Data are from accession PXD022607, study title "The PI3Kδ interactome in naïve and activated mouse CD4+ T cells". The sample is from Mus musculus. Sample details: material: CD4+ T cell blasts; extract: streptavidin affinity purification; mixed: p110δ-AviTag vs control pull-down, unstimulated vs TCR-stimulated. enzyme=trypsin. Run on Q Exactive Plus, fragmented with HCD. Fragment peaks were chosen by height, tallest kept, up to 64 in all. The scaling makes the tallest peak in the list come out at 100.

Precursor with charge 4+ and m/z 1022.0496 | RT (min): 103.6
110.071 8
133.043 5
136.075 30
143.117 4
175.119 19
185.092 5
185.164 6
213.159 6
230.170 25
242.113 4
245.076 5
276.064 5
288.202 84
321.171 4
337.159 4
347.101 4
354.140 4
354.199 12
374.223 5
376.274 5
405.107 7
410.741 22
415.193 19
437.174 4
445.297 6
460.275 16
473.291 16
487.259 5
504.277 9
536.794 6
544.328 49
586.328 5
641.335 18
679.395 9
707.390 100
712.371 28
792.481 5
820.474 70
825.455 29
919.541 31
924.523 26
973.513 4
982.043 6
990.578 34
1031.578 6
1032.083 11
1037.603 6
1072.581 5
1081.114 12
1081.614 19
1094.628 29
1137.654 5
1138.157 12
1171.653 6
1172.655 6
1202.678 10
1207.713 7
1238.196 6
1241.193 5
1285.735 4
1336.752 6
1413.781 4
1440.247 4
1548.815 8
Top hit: [TMT6plex]-SGVAYIVAPSGSTADK[TMT6plex]VVIEAC[Carbamidomethyl]DELGIVLAHTDLR
Match probability: 99%
Modifications: a TMT 6/10/11-plex tag on the N-terminus, a TMT 6/10/11-plex tag on K16 and carbamidomethylation on C22 | Chemical formula: C174[13C]8H300N44[15N]2O57S | Calculated mass: 4084.1920 Da | Precursor mass error: -5.6 ppm | Share of listed intensity explained: 82% | Source protein: Bifunctional purine biosynthesis protein ATIC (Atic, Q9CWJ9) | Organism: Mus musculus | Measured neutral mass: 4084.169 Da | Residues whose order the peaks leave open: S1-G2, P9-K16, E20-D23, T32-D33
Ion assignments: H immonium at 110.07; C(cam) immonium at 133.04; Y immonium at 136.08; y1 at 175.12; internal PS at 185.09; internal IV-CO at 185.16; internal IV at 213.16; whole tag at 230.17; internal PSG at 242.11; internal DE at 245.08; internal C[Carbamidomethyl]D at 276.06; y2 at 288.20; y5 2+ at 321.17; internal AC[Carbamidomethyl]D at 347.10; internal HTD at 354.14; b2 at 374.22; internal C[Carbamidomethyl]DE at 405.11; a3 at 445.30; b3 at 473.29; y4 at 504.28; b4 at 544.33; y5 at 641.34; a5 at 679.40; b5 at 707.39; y6 at 712.37; a6 at 792.48; b6 at 820.47; y7 at 825.46; b7 at 919.54; y8 at 924.52; b16 2+ at 982.04; b8 at 990.58; b17 2+ at 1031.58; b17 2+ 13C at 1032.08; y9 at 1037.60; b18 2+ at 1081.11; b18 2+ 13C at 1081.61; y10 at 1094.63; b19 2+ at 1137.65; b19 2+ 13C at 1138.16; y11 at 1207.71; y12 at 1336.75